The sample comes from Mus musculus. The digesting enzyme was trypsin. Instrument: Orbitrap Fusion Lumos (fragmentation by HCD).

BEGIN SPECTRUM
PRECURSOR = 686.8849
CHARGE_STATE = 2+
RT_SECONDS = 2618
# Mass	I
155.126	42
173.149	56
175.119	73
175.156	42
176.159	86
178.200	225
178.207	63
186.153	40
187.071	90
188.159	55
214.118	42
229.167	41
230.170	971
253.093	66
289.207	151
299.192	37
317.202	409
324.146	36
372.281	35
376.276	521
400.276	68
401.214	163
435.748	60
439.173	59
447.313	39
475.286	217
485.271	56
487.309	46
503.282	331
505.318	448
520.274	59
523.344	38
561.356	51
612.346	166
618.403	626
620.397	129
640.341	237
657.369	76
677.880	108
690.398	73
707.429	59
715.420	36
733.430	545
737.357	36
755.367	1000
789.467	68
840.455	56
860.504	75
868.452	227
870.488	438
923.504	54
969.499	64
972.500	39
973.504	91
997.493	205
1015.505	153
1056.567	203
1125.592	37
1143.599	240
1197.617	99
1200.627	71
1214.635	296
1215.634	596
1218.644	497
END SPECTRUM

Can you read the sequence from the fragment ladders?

Precursor m/z = 686.8849, charge = 2+, neutral mass = 1371.755 Da.

y-ion series, C-terminus onward, starting at 19.018 (water plus a proton):
y1 376.276: +357.258 = K(+229.16)
y2 505.318: +129.042 = E
y3 618.403: +113.085 = L/I
y4 733.430: +115.027 = D
y5 870.488: +137.058 = H
y6 1056.567: +186.079 = W
How far from the last y ion to MH+? 316.20 = S with the terminal +229.16

Stepping through the b ions from the N-terminus, beginning from a proton (1.007):
b1 317.202: +316.195 = S with the terminal +229.16
b2 503.282: +186.080 = W
b3 640.341: +137.059 = H
b4 755.367: +115.026 = D
b5 868.452: +113.085 = L/I
b6 997.493: +129.041 = E
Whole peptide (MH+, less water) minus the last b ion: 357.26 = K(+229.16)

Peptide matched to the spectrum: [TMT6plex]-SWHDIEK[TMT6plex], computed mass 1371.755 Da. Caveat: nothing in these steps tells L from I.

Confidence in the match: confident, 99%
Peak identities: 755.37 b(4), 230.17 intact tag, 618.40 y(3), 733.43 y(4), 376.28 y(1), 505.32 y(2), 870.49 y(5), 317.20 b(1), 503.28 b(2), 640.34 b(3), 868.45 b(5), 475.29 a(2), 997.49 b(6), 1056.57 y(6), 612.35 a(3), 289.21 a(1), 677.88 parent-H2O++, 253.09 int HD, 969.50 a(6), 435.75 y(5)++, 520.27 y(6)-NH3++, 439.17 int WHD, 485.27 b(2)-H2O, 840.46 a(5), 487.31 y(2)-H2O, 324.15 int WH, 737.36 b(4)-H2O, 715.42 y(4)-H2O